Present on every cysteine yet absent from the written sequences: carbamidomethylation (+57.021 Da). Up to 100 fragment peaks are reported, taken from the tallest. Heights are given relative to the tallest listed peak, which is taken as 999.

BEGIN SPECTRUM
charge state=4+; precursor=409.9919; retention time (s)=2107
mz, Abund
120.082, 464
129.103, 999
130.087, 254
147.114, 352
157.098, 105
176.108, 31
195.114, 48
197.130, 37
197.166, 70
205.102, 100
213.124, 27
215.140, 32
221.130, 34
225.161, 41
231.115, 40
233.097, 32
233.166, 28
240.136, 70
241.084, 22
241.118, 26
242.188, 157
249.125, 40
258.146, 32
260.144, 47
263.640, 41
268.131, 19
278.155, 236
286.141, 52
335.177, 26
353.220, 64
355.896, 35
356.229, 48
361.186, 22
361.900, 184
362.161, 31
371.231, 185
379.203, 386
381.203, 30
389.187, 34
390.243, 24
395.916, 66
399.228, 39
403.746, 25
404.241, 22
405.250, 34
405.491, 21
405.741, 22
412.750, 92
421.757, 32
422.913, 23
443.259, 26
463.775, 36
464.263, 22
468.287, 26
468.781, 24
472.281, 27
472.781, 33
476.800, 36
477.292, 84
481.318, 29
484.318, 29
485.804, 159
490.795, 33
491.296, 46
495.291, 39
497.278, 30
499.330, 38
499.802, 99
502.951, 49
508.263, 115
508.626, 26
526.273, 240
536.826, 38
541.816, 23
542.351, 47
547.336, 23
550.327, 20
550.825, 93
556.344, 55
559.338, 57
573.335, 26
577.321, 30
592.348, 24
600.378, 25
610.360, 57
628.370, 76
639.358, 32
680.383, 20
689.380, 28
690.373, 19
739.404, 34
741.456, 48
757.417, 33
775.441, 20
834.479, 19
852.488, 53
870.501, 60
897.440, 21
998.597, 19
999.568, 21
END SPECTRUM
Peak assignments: 120.082 immonium F | 129.103 y1-H2O | 130.087 y1-NH3 | 147.114 y1 | 205.102 int. TM-CO | 221.130 int. FT-CO | 225.161 b2-NH3 | 231.115 int. FT-H2O | 233.097 int. TM | 240.136 int. KE-H2O | 242.188 b2 | 249.125 int. FT | 258.146 int. KE | 260.144 y2-H2O | 263.640 y4^2 | 278.155 y2 | 353.220 b3-H2O | 371.231 b3 | 379.203 y3 | 405.491 p-H2O^4 | 405.741 p-H2O^4+i | 422.913 y10^3 | 484.318 b4 | 490.795 b8-H2O^2 | 499.330 int. KELK | 499.802 b8^2 | 508.263 y4-H2O | 508.626 y12^3 | 526.273 y4 | 547.336 b9-H2O^2 | 556.344 b9^2 | 577.321 y9^2 | 639.358 y5 | 689.380 y11-H2O^2 | 897.440 y7 | 998.597 b8
Sequence: LKELKKEELFTMK - 99%
Chemical formula: C75H129N17O21S | Calculated monoisotopic mass: 1635.9270 Da | Bond coverage: 10 of 12 | From protein: PDZ domain-containing protein GIPC2 (GIPC2, Q8TF65) | Protein positions: 182-194 | Precursor neutral mass: 1635.938 Da

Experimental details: The sample material stems from Homo sapiens. The peptides come from proteins digested with trypsin. Dissociation method: HCD.